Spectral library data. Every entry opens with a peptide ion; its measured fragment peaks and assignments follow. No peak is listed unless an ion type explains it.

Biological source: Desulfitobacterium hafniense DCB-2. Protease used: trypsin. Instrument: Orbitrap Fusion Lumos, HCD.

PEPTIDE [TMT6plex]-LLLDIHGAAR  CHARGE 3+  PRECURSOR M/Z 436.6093
110.072 86 immonium H
158.094 6 y1-NH3
175.120 29 y1
229.132 10 y2-NH3
230.172 100 cleaved tag
256.143 55 y5(2+)
266.127 5 int(HGA)
315.262 17 a1
337.166 6 int(HGAA)
343.258 44 b1
357.191 8 y4-NH3
374.218 87 y4
456.343 37 b2
511.278 33 y5
569.428 15 b3
684.456 96 b4
Certainty: very high, 99%

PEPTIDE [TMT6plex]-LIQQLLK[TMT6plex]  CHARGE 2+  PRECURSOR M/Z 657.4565
214.157 2 int(IQ-CO)
230.172 100 cleaved tag
242.152 8 int(IQ)
257.127 5 int(QQ)
315.262 33 a1
343.257 66 b1
355.237 2 int(QLL)
370.212 11 int(IQQ)
376.279 43 y1
428.348 9 a2
456.343 35 b2
483.297 4 int(IQQL)
489.365 30 y2
556.407 6 a3
584.403 31 b3
602.450 23 y3
648.943 8 precursor-NH3(2+)
684.467 11 a4
712.462 39 b4
713.481 6 y4-NH3
730.509 20 y4
797.552 9 a5
808.521 1 b5-NH3
825.548 33 b5
841.543 13 y5-NH3
858.569 27 y5
910.638 2 a6
938.632 17 b6
971.654 30 y6
Certainty: very high, 99%

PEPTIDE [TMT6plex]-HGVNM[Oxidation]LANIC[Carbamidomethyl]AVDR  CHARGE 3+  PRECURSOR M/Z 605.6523
110.072 11 immonium H
133.044 4 immonium C(cam)
158.094 5 y1-NH3
175.121 41 y1
184.120 5 b1(2+)
186.089 5 int(AN)
200.141 9 int(NI-CO)
204.082 5 int(C[Carbamidomethyl]A-CO)
212.631 4 b2(2+)
228.137 3 int(NI)
230.172 14 cleaved tag
232.077 9 int(C[Carbamidomethyl]A)
262.088 6 int(NM[Oxidation])
262.166 8 b3(2+)
273.122 8 y2-NH3
290.149 6 y2
299.174 4 int(LAN)
319.188 100 b4(2+)
331.147 6 int(C[Carbamidomethyl]AV)
339.238 5 a1
345.163 3 int(IC[Carbamidomethyl]A)
367.233 14 b1
383.701 6 b5-H2O(2+)
384.194 4 b5-NH3(2+)
388.169 3 int(NIC[Carbamidomethyl])
389.218 6 y3
392.706 79 b5(2+)
424.255 27 b2
449.249 6 b6(2+)
460.256 15 y4
495.329 10 a3
523.325 30 b3
603.262 5 y5-NH3
609.373 3 a4
620.288 33 y5
637.368 44 b4
720.406 9 b5-CH4SO
733.373 16 y6
784.405 13 b5
830.391 8 y7-NH3
847.417 42 y7
901.428 5 y8-NH3
918.454 33 y8
1031.539 8 y9
Certainty: very high, 99%

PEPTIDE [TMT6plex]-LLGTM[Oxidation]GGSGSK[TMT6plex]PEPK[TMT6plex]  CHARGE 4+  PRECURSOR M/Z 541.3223
145.062 3 int(GS)
199.110 9 int(PE-CO)
205.066 5 int(M[Oxidation]G)
227.105 9 int(PE)
230.173 60 cleaved tag
237.171 6 y2(2+)
315.263 9 a1
343.258 29 b1
376.280 11 y1
427.292 4 int(SK[TMT6plex]-H2O)
428.348 4 a2
445.303 4 int(SK[TMT6plex])
456.344 25 b2
473.334 100 y2
484.314 4 int(GSK[TMT6plex]-H2O)
502.325 8 int(GSK[TMT6plex])
513.366 42 b3
525.323 4 precursor-CH4SO(4+)
528.851 9 y5(2+)
572.367 9 y6(2+)
584.367 6 y3-H2O
586.419 16 a4
589.358 6 int(SGSK[TMT6plex])
596.404 69 b4-H2O
600.878 26 y7(2+)
614.415 48 b4
635.390 3 y8-H2O(2+)
644.395 26 y8(2+)
663.900 3 y9-H2O(2+)
672.906 18 y9(2+)
692.411 13 y10-H2O(2+)
697.453 4 b5-CH4SO
699.432 51 y4
701.417 54 y10(2+)
743.438 3 b5-H2O
761.451 5 b5
Certainty: very high, 99%